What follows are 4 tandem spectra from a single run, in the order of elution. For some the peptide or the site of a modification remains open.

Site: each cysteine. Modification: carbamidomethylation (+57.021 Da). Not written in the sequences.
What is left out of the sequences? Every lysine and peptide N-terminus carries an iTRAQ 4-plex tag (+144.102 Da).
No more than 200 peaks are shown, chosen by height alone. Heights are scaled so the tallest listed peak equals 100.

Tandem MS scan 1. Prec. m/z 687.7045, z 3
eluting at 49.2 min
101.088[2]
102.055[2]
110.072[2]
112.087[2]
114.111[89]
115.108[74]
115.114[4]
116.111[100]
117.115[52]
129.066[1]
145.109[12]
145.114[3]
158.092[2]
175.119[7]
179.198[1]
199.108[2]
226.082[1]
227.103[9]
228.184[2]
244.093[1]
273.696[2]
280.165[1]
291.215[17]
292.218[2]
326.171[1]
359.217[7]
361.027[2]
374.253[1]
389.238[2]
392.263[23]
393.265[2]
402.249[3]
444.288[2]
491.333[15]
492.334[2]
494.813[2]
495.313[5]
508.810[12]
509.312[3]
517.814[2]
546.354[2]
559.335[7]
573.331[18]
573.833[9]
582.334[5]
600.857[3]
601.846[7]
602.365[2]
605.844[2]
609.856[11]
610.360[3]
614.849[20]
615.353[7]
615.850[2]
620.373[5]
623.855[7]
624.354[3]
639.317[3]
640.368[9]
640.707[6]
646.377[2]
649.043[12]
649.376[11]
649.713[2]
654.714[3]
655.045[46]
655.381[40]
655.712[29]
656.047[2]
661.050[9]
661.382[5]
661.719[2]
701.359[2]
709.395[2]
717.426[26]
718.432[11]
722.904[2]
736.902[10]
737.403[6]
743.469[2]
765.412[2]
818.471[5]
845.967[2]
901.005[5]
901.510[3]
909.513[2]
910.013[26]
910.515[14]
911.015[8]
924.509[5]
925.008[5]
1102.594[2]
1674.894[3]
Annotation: E immonium 102.06; reporter ion 114.11; reporter ion 115.11; reporter ion 115.11; reporter ion 116.11; reporter ion 117.12; tag ion 145.11; internal TP 199.11; internal PE 227.10; y1 291.22; y1 13C 292.22; internal PEV 326.17; y5(2+) 359.22; y2-H2O 374.25; y2 392.26; y2 13C 393.27; internal KE 402.25; b4-H3PO4(2+) 444.29; y3 491.33; y3 13C 492.33; b5-H3PO4(2+) 508.81; b5-H3PO4(2+) 13C 509.31; b2 546.35; b6-H3PO4(2+) 573.33; b6-H3PO4(2+) 13C 573.83; y4-H2O 602.37; y4 620.37; b7-H3PO4(2+) 623.86; b7-H3PO4(2+) 13C 624.35; precursor-H3PO4(3+) 655.05; precursor-H3PO4(3+) 13C 655.38; precursor-H3PO4(3+) 13C2 655.71; precursor-H3PO4(3+) 13C3 656.05; y10-H3PO4(2+) 709.40; y5 717.43; y5 13C 718.43; b9-H3PO4(2+) 736.90; b9-H3PO4(2+) 13C 737.40; y6 818.47
Ranking: {"KES[Phospho]KEETPEVTK": 0.90, "KESKEET[Phospho]PEVTK": 0.05}
The doubt is over which residue is modified.
Formula: C75[13C]12H150N19[15N]4O31P | Mass error: +1.3 ppm | Protein: Microtubule-associated protein 1B (Map1b, P14873) | Residues: 559-570 | Protein's organism: Mus musculus

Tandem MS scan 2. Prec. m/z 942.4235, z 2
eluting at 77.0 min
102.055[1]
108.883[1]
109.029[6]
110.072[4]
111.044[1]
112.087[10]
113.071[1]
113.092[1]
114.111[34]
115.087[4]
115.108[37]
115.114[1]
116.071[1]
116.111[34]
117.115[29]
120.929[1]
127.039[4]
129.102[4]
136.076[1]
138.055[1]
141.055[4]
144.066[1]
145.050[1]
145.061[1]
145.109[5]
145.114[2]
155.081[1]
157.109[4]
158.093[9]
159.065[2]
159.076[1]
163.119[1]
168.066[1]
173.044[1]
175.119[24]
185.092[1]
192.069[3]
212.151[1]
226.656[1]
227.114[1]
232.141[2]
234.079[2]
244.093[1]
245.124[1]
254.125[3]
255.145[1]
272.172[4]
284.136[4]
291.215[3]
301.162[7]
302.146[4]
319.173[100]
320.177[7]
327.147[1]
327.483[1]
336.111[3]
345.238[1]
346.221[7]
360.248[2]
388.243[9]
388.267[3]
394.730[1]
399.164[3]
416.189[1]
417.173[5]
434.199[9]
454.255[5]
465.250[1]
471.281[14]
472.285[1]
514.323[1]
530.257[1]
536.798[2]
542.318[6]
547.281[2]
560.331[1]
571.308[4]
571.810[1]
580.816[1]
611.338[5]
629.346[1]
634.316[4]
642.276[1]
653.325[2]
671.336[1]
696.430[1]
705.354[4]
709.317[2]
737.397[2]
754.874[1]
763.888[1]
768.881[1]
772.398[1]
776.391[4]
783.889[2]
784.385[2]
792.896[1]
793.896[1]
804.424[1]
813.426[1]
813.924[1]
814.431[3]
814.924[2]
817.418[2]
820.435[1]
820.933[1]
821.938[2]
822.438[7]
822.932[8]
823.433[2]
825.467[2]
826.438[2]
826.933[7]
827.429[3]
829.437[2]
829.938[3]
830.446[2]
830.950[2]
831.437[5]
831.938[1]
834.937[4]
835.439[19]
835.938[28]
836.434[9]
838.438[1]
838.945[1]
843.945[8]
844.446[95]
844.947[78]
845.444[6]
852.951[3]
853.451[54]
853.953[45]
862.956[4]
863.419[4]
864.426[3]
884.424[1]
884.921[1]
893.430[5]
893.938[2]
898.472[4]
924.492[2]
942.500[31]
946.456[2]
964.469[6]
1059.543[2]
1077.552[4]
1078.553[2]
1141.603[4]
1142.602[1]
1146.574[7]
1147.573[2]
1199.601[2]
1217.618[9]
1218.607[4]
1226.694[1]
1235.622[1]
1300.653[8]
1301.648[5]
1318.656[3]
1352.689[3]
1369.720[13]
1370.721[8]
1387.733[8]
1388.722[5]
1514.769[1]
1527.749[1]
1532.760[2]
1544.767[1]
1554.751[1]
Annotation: R-NH3 immonium 112.09; R-NH3 immonium 13C 113.09; reporter ion 114.11; reporter ion 115.11; reporter ion 115.11; reporter ion 116.11; reporter ion 117.12; tag ion 145.11; y1-H2O 157.11; y1-NH3 158.09; y1 175.12; b1 232.14; y2-NH3 245.12; y3-H2O 301.16; y3-NH3 302.15; y3 319.17; y3 13C 320.18; a2 360.25; b2 388.24; y4-H2O 416.19; y4-NH3 417.17; y4 434.20; b3-H3PO4 471.28; b3-H3PO4 13C 472.29; y5-NH3 530.26; b4-H3PO4 542.32; y5 547.28; y6 634.32; y7 705.35; b5-H3PO4 709.32; y8 776.39; y9 863.42; y9 13C 864.43; precursor-H3PO4(2+) 893.43; precursor-H3PO4(2+) 13C 893.94; y10-H2O 946.46; y10 964.47; y11-H2O 1059.54; y11 1077.55; y11 13C 1078.55; y12-H3PO4 1146.57; y12-H3PO4 13C 1147.57; y13-H3PO4 1217.62
Ranking: {"SRT[Phospho]AS[Phospho]LTSAASIDGSR": 0.75, "S[Phospho]RTAS[Phospho]LTSAASIDGSR": 0.20}
The doubt is over which residue is modified.
Protein: Protein NDRG2 (Ndrg2, Q9QYG0) | Residues: 328-343 | Protein's organism: Mus musculus

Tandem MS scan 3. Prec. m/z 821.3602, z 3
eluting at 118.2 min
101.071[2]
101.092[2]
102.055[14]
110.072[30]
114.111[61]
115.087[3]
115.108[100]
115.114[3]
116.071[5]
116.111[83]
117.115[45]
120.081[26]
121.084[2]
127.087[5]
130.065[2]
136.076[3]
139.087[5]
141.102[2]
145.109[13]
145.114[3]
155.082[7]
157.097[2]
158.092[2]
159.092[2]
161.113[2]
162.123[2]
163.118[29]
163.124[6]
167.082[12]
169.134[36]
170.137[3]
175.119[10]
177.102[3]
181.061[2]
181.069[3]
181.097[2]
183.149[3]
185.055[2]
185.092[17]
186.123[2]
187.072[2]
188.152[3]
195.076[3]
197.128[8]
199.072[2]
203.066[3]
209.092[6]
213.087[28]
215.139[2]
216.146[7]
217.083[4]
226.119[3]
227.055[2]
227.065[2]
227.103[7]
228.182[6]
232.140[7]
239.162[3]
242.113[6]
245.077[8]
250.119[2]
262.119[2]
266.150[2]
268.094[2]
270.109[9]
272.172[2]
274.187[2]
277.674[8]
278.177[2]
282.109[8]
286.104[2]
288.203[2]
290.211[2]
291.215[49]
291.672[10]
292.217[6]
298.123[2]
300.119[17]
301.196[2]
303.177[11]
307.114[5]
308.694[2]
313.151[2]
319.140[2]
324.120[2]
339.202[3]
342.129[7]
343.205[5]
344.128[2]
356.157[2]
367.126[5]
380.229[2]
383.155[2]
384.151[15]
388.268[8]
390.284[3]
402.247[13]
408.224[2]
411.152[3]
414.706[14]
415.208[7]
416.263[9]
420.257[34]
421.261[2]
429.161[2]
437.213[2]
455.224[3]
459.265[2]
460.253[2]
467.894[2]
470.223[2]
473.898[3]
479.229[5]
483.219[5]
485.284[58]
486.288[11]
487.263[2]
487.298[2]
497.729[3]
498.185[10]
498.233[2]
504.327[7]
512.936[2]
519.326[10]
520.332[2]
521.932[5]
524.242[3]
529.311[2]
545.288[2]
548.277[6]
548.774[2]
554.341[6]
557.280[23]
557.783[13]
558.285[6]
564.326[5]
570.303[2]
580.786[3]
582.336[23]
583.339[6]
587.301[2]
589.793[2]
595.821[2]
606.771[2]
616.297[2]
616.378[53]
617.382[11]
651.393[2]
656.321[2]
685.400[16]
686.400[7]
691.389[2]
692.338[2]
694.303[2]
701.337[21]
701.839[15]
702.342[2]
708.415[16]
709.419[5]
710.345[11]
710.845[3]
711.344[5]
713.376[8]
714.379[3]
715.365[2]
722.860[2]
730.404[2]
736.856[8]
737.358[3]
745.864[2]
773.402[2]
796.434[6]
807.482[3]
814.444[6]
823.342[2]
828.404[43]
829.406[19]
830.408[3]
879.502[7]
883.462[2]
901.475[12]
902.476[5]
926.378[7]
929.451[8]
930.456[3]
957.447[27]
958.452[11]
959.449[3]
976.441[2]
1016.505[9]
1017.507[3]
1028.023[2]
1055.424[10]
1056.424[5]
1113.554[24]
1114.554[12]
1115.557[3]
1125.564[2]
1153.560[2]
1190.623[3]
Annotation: E immonium 102.06; reporter ion 114.11; reporter ion 115.11; reporter ion 115.11; reporter ion 116.11; reporter ion 117.12; tag ion 145.11; internal PV-CO 169.13; internal PV-CO 13C 170.14; internal DS-H2O 185.06; internal PD-CO 185.09; a1 188.15; internal PV 197.13; internal SE-H2O 199.07; internal DS 203.07; internal EP-H2O 209.09; internal PD 213.09; b1 216.15; internal SE 217.08; internal DE-H2O 227.07; internal EP 227.10; internal DE 245.08; y1-NH3 274.19; internal PDS-H2O 282.11; y1 291.22; y1 13C 292.22; internal PDS 300.12; b2 303.18; y4(2+) 308.69; internal DEP-H2O 324.12; internal DEP 342.13; y5-H3PO4(2+) 343.21; internal PMD 344.13; a3 388.27; y2-H2O 402.25; b3 416.26; y2 420.26; y2 13C 421.26; internal PDSE 429.16; b4-H3PO4 485.28; b4-H3PO4 13C 486.29; y3 519.33; y3 13C 520.33; y9-H3PO4(2+) 557.28; y9-H3PO4(2+) 13C 557.78; y9-H3PO4(2+) 13C2 558.29; b5-H3PO4 582.34; b5-H3PO4 13C 583.34; y4 616.38; y4 13C 617.38; y5-H3PO4 685.40; y5-H3PO4 13C 686.40; b6-H3PO4 713.38; b6-H3PO4 13C 714.38; y6-H3PO4 814.44; b7-H3PO4 828.40; b7-H3PO4 13C 829.41; b7-H3PO4 13C2 830.41; y7-H3PO4 901.48; y7-H3PO4 13C 902.48; b7 926.38; b8-H3PO4 957.45; b8-H3PO4 13C 958.45; b8-H3PO4 13C2 959.45; y8-H3PO4 1016.51; y8-H3PO4 13C 1017.51; b8 1055.42; b8 13C 1056.42; y9-H3PO4 1113.55; y9-H3PO4 13C 1114.55; y9-H3PO4 13C2 1115.56; b10-H3PO4 1153.56
Ranking: {"ASLS[Phospho]PMDEPVPDSES[Phospho]PVEK": 0.98}
Formula: C93[13C]6H162N22[15N]2O42P2S | Mass error: -1.2 ppm | Protein: Microtubule-associated protein 1B (Map1b, P14873) | Residues: 1370-1388 | Protein's organism: Mus musculus

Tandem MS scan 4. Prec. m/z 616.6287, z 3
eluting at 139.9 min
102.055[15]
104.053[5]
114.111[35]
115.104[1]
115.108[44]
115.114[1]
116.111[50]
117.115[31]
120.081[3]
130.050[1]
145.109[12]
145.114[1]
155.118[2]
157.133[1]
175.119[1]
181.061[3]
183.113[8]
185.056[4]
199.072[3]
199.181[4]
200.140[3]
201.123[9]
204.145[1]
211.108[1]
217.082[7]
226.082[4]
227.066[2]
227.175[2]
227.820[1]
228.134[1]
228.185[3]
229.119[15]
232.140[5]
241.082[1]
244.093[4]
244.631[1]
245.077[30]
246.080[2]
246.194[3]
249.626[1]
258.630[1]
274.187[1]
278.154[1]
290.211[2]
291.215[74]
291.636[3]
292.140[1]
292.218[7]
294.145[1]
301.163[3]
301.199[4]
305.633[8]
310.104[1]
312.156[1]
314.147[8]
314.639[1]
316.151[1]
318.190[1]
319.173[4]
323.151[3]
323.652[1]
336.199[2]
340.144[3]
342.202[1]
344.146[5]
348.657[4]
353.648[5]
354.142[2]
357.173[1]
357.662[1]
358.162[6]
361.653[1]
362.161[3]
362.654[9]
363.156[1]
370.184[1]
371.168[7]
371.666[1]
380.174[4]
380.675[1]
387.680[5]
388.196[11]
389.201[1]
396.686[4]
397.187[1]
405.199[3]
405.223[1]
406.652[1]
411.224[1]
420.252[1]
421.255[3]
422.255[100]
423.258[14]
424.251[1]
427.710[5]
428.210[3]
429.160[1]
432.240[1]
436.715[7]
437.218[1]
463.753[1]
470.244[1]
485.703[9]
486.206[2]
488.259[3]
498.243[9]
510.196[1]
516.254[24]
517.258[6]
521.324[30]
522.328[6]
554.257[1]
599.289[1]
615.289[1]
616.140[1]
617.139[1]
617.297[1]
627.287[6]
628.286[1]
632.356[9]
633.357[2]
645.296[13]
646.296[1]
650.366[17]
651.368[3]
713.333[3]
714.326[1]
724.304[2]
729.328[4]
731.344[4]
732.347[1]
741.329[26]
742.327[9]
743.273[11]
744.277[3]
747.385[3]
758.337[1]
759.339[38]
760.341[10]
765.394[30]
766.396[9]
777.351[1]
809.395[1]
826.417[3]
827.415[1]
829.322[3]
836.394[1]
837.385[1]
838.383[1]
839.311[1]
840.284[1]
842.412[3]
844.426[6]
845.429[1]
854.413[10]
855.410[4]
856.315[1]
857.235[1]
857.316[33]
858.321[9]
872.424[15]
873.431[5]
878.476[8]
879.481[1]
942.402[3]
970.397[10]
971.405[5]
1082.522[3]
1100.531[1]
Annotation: E immonium 102.06; M immonium 104.05; reporter ion 114.11; reporter ion 115.10; reporter ion 115.11; reporter ion 115.11; reporter ion 116.11; reporter ion 117.12; tag ion 145.11; internal LL-CO 199.18; internal NL-CO 200.14; internal LD-CO 201.12; a1 204.15; internal DE-CO 217.08; internal EN-H2O 226.08; internal DE-H2O 227.07; internal LL 227.18; internal NL 228.13; internal LD 229.12; b1 232.14; internal EN 244.09; internal DE 245.08; internal DE 13C 246.08; y1-NH3 274.19; y1 291.22; y1 13C 292.22; b2-H2O 301.16; b2 319.17; internal LLD 342.20; internal DEV 344.15; internal LDE 358.16; b3-H3PO4 388.20; b3-H3PO4 13C 389.20; y2 422.26; y2 13C 423.26; b4-H3PO4 516.25; b4-H3PO4 13C 517.26; y3 521.32; y3 13C 522.33; y4-H2O 632.36; y4-H2O 13C 633.36; b5-H3PO4 645.30; b5-H3PO4 13C 646.30; y4 650.37; y4 13C 651.37; b5 743.27; b5 13C 744.28; y5-H2O 747.39; b6-H3PO4 759.34; b6-H3PO4 13C 760.34; y5 765.39; y5 13C 766.40; a6 829.32; b6-H2O 839.31; b6-NH3 840.28; b6 857.32; b6 13C 858.32; b7-H3PO4 872.42; b7-H3PO4 13C 873.43; y6 878.48; y6 13C 879.48; a7 942.40; b7 970.40; b7 13C 971.41; b9-H3PO4 1100.53
Ranking: {"SSS[Phospho]QENLLDEVMK": 0.95}
Formula: C68[13C]6H127N18[15N]2O30PS | Mass error: +0.8 ppm | Protein: Girdin (Ccdc88a, Q5SNZ0) | Residues: 1702-1714 | Protein's organism: Mus musculus

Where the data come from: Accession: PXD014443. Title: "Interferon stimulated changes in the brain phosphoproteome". Sample: Mus musculus. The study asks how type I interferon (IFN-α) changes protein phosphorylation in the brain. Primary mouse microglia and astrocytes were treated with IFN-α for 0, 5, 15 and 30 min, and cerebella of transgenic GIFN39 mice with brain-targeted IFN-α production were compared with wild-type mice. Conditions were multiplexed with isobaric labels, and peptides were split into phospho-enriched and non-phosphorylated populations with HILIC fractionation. Recorded for this sample: material: primary astrocytes; extract: singly phosphorylated peptides; fraction: 2. For digestion, trypsin was used. MS/MS acquired on Q Exactive.